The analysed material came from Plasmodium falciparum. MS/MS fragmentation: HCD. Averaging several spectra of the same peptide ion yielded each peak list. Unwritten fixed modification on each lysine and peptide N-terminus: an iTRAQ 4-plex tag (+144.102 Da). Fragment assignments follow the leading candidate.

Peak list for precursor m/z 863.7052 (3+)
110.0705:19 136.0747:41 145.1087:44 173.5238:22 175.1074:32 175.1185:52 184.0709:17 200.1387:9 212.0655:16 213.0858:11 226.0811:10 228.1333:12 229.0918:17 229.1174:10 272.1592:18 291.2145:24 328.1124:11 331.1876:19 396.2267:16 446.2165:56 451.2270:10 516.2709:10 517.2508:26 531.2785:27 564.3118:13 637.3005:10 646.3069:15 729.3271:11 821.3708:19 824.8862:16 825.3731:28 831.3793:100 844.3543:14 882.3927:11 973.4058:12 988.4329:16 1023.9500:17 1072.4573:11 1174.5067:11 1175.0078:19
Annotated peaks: tag ion = 145.11, y1 = 175.12, internal PDD = 328.11, b1 = 331.19, y6(2+) = 396.23, b2 = 446.22, y3 = 451.23, b3 = 517.25, y9-H3PO4(2+) = 531.28, y4 = 564.31, b5 = 729.33, b6 = 844.35, b7 = 973.41, y18(2+) = 1072.46
Sequence: WDAPDDELDNDNSS(ph)ARLFER
Probability: 0.50
Not ruled out: WDAPDDELDNDNS(ph)SARLFER [0.45]
These differ only in where the modification sits.